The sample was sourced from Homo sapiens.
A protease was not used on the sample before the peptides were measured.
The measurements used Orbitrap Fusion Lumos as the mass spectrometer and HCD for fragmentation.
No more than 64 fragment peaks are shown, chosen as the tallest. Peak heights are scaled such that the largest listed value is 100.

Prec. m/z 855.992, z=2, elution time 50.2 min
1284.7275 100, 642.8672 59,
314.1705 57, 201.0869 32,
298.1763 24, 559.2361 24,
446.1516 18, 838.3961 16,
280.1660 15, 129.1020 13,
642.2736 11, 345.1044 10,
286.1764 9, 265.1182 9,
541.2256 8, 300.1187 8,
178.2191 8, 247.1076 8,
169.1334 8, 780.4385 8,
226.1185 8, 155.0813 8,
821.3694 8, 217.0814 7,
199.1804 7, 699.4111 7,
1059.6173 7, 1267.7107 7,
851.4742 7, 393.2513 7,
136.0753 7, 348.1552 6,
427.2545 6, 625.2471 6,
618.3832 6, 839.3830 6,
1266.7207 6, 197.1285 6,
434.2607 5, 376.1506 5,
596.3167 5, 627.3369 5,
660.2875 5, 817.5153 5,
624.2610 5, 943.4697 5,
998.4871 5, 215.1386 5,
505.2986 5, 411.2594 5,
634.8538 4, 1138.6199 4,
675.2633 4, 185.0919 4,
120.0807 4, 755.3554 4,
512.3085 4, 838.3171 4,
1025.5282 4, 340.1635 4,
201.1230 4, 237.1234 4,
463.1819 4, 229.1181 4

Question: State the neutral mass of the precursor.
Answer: 1709.969 Da [(m/z − 1.00728) × 2].

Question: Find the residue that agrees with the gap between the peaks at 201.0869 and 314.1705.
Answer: Peak-to-peak difference 113.0836; matches leucine or isoleucine (L/I), residue mass 113.0841.

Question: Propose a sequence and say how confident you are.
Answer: AEIIPQNQKAIASSLK
ID confidence: almost certain, 99%

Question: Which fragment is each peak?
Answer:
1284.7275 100 y12, 642.8672 59 y12++,
314.1705 57 b3, 201.0869 32 b2,
298.1763 24 ?, 559.2361 24 ?,
446.1516 18 ?, 838.3961 16 ?,
280.1660 15 ?, 129.1020 13 y1-H2O,
642.2736 11 ?, 345.1044 10 ?,
286.1764 9 a3, 265.1182 9 ?,
541.2256 8 ?, 300.1187 8 ?,
178.2191 8 ?, 247.1076 8 ?,
169.1334 8 ?, 780.4385 8 ?,
226.1185 8 int(PQ), 155.0813 8 ?,
821.3694 8 ?, 217.0814 7 ?,
199.1804 7 ?, 699.4111 7 y13++,
1059.6173 7 y10, 1267.7107 7 y12-NH3,
851.4742 7 ?, 393.2513 7 ?,
136.0753 7 ?, 348.1552 6 ?,
427.2545 6 b4, 625.2471 6 ?,
618.3832 6 y6, 839.3830 6 ?,
1266.7207 6 y12-H2O, 197.1285 6 ?,
434.2607 5 y4, 376.1506 5 ?,
596.3167 5 int(PQNQK), 627.3369 5 ?,
660.2875 5 ?, 817.5153 5 y8,
624.2610 5 ?, 943.4697 5 ?,
998.4871 5 ?, 215.1386 5 ?,
505.2986 5 y5, 411.2594 5 ?,
634.8538 4 ?, 1138.6199 4 ?,
675.2633 4 ?, 185.0919 4 ?,
120.0807 4 ?, 755.3554 4 ?,
512.3085 4 ?, 838.3171 4 ?,
1025.5282 4 ?, 340.1635 4 int(PQN),
201.1230 4 int(SL), 237.1234 4 ?,
463.1819 4 ?, 229.1181 4 ?

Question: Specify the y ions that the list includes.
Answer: y4, y5, y6, y8, y10, y12 and y13.